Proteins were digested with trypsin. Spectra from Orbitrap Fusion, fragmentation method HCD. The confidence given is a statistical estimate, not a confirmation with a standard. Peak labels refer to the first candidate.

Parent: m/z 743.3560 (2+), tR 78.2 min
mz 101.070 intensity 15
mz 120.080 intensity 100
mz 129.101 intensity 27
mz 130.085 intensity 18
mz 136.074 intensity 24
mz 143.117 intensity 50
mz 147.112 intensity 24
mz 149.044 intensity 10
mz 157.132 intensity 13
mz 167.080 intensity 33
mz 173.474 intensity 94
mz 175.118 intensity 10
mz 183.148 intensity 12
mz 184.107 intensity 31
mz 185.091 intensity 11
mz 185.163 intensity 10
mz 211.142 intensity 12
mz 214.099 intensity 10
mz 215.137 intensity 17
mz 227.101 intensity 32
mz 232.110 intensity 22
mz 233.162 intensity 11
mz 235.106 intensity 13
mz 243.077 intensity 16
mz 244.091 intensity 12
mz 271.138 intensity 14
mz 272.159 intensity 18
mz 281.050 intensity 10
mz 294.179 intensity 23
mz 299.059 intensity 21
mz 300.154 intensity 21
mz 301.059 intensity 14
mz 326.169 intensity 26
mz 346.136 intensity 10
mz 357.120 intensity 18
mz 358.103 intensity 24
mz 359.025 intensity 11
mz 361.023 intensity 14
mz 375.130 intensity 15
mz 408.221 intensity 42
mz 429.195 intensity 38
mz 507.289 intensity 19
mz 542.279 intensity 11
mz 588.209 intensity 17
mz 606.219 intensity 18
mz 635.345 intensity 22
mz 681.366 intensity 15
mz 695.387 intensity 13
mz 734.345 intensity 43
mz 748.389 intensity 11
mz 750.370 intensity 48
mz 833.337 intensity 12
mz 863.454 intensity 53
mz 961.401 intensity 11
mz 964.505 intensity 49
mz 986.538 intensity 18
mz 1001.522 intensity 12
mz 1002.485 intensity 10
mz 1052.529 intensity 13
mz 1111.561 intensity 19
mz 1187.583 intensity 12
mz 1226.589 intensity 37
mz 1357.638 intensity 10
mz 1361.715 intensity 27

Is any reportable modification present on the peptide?
Nope.

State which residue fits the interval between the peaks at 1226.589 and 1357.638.
It works out to 131.049, which fits methionine (M) (residue mass 131.040).

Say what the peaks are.
imm(F) 120.080; y7 863.454; y8 964.505; y6 750.370; parent-H2O 2+ 734.345; y3 408.221; y10 1226.589; y1-H2O 129.101; y1 147.112; b3-NH3 358.103; y2 294.179; y5 635.345; a2 232.110; y4 507.289; y9 1111.561; b5-NH3 606.219; b3-H2O 357.120; y1-NH3 130.085; TL internal 215.137; b2-NH3 243.077; b3 375.130; a1 101.070; b7-H2O 833.337; DQ internal 244.091; b8-H2O 961.401; y11 1357.638

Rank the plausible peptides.
  QMDFTLDQVNFK: 99%

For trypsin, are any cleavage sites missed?
Zero.

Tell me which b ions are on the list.
b3.

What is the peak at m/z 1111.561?
You are looking at y9 at m/z 1111.561, which corresponds to the last 9 residues (FTLDQVNFK), charge 1+.